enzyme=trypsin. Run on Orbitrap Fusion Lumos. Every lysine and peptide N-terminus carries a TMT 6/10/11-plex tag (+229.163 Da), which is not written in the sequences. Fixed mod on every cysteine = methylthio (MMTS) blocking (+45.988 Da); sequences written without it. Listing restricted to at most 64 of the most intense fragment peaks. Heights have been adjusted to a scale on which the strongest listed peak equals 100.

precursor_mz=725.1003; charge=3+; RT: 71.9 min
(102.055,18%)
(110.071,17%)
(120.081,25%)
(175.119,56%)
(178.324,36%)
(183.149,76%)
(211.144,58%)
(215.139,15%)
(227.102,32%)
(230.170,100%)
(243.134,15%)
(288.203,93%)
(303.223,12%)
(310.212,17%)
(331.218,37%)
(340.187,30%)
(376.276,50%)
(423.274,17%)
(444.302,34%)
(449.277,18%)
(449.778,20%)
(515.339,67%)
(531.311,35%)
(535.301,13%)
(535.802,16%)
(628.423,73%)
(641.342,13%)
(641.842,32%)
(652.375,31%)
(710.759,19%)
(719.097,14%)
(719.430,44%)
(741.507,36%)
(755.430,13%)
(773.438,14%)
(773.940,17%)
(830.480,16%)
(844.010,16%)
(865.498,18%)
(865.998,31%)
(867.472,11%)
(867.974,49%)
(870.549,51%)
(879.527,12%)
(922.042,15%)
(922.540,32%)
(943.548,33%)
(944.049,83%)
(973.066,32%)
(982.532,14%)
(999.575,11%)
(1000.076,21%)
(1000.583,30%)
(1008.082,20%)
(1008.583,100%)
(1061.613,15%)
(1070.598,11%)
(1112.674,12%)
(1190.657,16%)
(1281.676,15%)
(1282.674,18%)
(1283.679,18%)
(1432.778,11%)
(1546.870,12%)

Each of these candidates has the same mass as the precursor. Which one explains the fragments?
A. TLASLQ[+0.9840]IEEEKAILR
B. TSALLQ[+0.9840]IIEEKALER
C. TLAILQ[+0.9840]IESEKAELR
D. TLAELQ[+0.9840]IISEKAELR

C fits best. Matching the b and y ions to the spectrum gives 9 for A, 5 for B, 19 for C and 14 for D.

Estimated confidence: firm, 99%
Fragment annotation:
102.055  immonium E
175.119  y1
230.170  cleaved tag
288.203  y2
303.223  a1
331.218  b1
423.274  y5^2
444.302  b2
515.339  b3
531.311  y7^2
628.423  b4
652.375  y9^2
719.097  parent-H2O^3
719.430  parent-NH3^3
741.507  b5
773.438  y11^2
773.940  y11^2 iso1
865.498  y13^2
865.998  y13^2 iso1
870.549  b6
922.042  y14^2
943.548  b13^2
1061.613  y7
1112.674  b8
1190.657  y8
1432.778  y10